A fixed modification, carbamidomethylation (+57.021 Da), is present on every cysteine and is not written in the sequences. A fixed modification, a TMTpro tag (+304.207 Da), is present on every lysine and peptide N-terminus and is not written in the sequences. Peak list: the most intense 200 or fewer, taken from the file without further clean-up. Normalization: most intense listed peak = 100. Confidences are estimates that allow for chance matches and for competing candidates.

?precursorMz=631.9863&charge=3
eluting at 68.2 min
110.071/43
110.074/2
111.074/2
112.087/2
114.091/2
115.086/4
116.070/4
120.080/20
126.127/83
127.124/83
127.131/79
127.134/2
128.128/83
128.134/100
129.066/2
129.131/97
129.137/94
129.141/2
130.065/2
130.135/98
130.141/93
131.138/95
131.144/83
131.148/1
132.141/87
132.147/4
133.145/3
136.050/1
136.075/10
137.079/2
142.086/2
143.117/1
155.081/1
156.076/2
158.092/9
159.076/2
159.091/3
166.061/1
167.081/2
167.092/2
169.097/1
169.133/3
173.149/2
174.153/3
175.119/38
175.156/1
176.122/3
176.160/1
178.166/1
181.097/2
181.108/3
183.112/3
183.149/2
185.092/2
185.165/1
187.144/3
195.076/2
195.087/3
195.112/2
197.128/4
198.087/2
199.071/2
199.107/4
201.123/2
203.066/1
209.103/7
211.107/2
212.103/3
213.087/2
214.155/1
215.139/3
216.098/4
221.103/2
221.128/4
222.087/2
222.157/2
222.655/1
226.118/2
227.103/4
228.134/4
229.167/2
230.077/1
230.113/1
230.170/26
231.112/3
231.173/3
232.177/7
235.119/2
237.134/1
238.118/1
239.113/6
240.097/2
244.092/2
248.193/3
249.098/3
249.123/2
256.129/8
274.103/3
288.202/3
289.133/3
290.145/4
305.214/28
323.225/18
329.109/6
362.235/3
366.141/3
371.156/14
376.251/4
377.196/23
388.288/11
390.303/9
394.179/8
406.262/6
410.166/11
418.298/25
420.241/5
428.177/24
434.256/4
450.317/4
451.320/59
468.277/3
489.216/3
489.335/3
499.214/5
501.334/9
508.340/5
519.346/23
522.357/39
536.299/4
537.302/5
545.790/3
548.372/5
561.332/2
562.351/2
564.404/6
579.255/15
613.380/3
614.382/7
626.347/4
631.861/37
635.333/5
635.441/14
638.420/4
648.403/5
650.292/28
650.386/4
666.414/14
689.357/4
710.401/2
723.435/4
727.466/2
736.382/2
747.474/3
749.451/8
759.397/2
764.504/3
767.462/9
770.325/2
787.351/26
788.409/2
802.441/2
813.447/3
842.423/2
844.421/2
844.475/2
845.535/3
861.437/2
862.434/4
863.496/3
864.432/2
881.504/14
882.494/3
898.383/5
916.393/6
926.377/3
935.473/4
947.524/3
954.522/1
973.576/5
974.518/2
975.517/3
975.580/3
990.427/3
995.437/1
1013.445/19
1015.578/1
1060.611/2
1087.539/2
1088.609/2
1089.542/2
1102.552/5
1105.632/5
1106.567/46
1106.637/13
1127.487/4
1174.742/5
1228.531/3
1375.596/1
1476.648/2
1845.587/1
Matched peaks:
- immonium H, 110.071
- immonium H 13C, 111.074
- immonium R-NH3, 112.087
- immonium F, 120.080
- tag reporter, 126.127
- tag reporter, 127.124
- tag reporter, 127.131
- tag reporter, 127.134
- tag reporter, 128.128
- tag reporter, 128.134
- tag reporter, 129.131
- tag reporter, 129.137
- tag reporter, 129.141
- tag reporter, 130.135
- tag reporter, 130.141
- tag reporter, 131.138
- tag reporter, 131.144
- tag reporter, 131.148
- tag reporter, 132.141
- tag reporter, 132.147
- tag reporter, 133.145
- y1-NH3, 158.092
- y1, 175.119
- y1 13C, 176.122
- internal-ASD, 274.103
- y2-NH3, 289.133
- cleaved tag, 305.214
- y3, 377.196
- a1, 390.303
- y7(2+), 394.179
- b1, 418.298
- b2-H2O, 501.334
- b2, 519.346
- y5, 579.255
- a3, 638.420
- b3-H2O, 648.403
- y6, 650.292
- b3, 666.414
- b4-H2O, 749.451
- b4, 767.462
- y7-NH3, 770.325
- y7, 787.351
- b5-H2O, 863.496
- b5, 881.504
- y8-H2O, 898.383
- y8, 916.393
- y9-H2O, 995.437
- y9, 1013.445
- y10, 1127.487
- y11, 1228.531
- y12, 1375.596
- y13, 1476.648
Candidate sequences: {"ITFTNPEHASDAMR": 0.99}
Elemental formula: C75[13C]7H129N21[15N]2O26S | Calculated monoisotopic mass: 1892.9375 Da | Mass error: -0.2 ppm | Share of listed intensity explained: 68% | Cleavages seen: 11 of 13 | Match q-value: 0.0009 | Taxon: Mus musculus | Residues whose order the peaks leave open: S10-D11, A12-M13

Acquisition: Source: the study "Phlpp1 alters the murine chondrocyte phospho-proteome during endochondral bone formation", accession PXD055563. organism=Mus musculus. Recorded for this sample: material: chondrocytes; extract: total protein (unenriched); fraction: 05. Proteins were digested with trypsin. Acquisition was done on Orbitrap Fusion Lumos.